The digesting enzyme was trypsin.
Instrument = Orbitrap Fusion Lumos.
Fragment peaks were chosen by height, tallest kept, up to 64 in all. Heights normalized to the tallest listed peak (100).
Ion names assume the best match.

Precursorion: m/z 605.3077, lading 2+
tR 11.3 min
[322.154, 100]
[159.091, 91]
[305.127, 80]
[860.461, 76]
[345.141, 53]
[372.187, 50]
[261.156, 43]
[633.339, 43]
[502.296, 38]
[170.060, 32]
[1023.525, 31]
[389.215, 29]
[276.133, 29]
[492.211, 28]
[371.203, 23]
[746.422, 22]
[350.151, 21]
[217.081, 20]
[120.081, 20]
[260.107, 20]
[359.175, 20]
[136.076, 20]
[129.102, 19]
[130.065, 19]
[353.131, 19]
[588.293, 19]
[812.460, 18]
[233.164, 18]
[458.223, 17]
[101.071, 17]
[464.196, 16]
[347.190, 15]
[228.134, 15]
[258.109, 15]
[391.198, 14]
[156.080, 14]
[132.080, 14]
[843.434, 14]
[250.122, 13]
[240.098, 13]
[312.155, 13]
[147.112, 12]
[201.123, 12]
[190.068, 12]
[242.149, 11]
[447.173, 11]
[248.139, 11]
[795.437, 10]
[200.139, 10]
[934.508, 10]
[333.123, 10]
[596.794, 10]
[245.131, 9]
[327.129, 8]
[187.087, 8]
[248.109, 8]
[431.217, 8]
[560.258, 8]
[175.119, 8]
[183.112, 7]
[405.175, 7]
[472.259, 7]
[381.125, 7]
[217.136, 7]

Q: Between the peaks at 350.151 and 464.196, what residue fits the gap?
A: The peaks are 114.045 apart, matching asparagine (N) with residue mass 114.043.

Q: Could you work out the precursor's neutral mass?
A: It comes to 1208.601 Da, via (m/z − 1.00728) × 2.

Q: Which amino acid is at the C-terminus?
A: Lysine, K.

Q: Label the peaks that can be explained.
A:
y1 +K: 147.112
y2 +N: 261.156
y3 +Q: 389.215
y4 +I: 502.296
y5 +M: 633.339
y6 +L: 746.422
y7 +N: 860.461
y8 +Y: 1023.525
b2 +WY: 350.151
b3 +N: 464.196
y1-H2O: 129.102
y3-H2O: 371.203
y3-NH3: 372.187
y7-NH3: 843.434
b3-NH3: 447.173
b4-NH3: 560.258
a2: 322.154
precursor-NH3 2+: 596.794
int(NL-CO): 200.139
int(LM-CO): 217.136
int(NL): 228.134
int(IQ): 242.149
int(LM): 245.131
int(NLM): 359.175
int(YNL): 391.198
int(NLMI): 472.259
immonium Q: 101.071
immonium Y: 136.076
immonium W: 159.091

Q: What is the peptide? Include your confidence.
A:
1. WYNLMIQNK (confidence 99%)